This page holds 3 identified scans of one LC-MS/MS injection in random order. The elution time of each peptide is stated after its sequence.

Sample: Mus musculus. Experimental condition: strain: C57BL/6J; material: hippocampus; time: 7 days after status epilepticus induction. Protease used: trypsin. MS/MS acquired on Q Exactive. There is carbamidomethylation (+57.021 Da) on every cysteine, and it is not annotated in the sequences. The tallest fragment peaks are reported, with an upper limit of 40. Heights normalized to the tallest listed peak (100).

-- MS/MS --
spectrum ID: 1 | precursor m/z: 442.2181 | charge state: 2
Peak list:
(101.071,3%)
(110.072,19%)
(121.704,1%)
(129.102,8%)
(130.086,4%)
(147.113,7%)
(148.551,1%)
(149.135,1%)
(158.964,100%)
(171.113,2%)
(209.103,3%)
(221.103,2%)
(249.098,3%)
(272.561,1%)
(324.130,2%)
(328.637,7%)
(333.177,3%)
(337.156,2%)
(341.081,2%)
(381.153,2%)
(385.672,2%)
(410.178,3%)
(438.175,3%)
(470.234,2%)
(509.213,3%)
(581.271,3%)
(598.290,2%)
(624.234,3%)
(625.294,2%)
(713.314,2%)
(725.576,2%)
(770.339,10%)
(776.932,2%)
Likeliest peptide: LGDQHADK (99%)
Marked peaks:
- 110.072: immonium H
- 770.339: y7
- 129.102: y1-H2O
- 147.113: y1
- 130.086: y1-NH3
- 581.271: y5-NH3
- 101.071: immonium Q
- 333.177: y3
- 470.234: y4
- 171.113: b2
- 713.314: y6
- 385.672: y7²⁺
- 324.130: internal HAD
- 381.153: internal DQH
- 598.290: y5
tR = 17.9 min

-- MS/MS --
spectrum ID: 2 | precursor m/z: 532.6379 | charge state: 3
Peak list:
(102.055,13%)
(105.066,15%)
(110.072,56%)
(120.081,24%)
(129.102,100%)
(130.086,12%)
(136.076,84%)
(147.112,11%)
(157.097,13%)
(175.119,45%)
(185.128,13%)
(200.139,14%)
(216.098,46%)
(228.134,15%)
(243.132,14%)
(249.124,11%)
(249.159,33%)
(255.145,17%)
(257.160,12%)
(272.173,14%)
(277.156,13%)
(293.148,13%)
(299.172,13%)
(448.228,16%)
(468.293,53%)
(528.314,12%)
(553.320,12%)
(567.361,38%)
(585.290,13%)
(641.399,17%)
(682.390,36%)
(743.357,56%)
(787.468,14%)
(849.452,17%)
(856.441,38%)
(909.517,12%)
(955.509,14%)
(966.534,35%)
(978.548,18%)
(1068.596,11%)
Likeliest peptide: KTNLALVIGTHSWR (99%)
Marked peaks:
- 743.357: y6
- 110.072: immonium H
- 175.119: y1
- 856.441: y7
- 641.399: b6
- 448.228: y3
- 955.509: y8
- 293.148: y4²⁺
- 585.290: y4
- 299.172: internal NLA
- 528.314: b5
- 1068.596: y9
tR = 49.1 min

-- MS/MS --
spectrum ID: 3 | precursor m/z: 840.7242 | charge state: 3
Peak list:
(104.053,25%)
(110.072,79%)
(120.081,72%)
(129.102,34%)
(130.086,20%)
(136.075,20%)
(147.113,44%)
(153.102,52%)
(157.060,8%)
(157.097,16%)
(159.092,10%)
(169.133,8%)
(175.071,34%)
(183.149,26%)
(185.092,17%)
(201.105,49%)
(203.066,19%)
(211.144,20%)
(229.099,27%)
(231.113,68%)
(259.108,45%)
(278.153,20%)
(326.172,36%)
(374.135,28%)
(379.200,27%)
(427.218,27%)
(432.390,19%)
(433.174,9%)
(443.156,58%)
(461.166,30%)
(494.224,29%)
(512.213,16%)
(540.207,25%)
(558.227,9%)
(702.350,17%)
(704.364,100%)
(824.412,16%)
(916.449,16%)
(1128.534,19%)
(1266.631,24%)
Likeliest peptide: (pyro)-QFDSPMPSPFHGGSFTLPLDTMK (99%)
Marked peaks:
- 704.364: y6
- 110.072: immonium H
- 120.081: immonium F
- 231.113: a2
- 443.156: b4-H2O
- 201.105: internal PM-CO
- 259.108: b2
- 147.113: y1
- 326.172: internal PLD
- 175.071: internal DS-CO
- 129.102: y1-H2O
- 461.166: b4
- 494.224: y4
- 374.135: b3
- 229.099: internal PM
- 379.200: y3
- 427.218: internal PLDT
- 183.149: internal LP-CO
- 104.053: immonium M
- 540.207: b5-H2O
- 1266.631: y12
- 211.144: internal LP
- 130.086: y1-NH3
- 278.153: y2
- 203.066: internal DS
- 702.350: y13²⁺
- 185.092: internal SP
- 157.097: internal SP-CO
- 824.412: y15²⁺
- 916.449: y17²⁺
- 558.227: b5
- 433.174: a4
tR = 79.7 min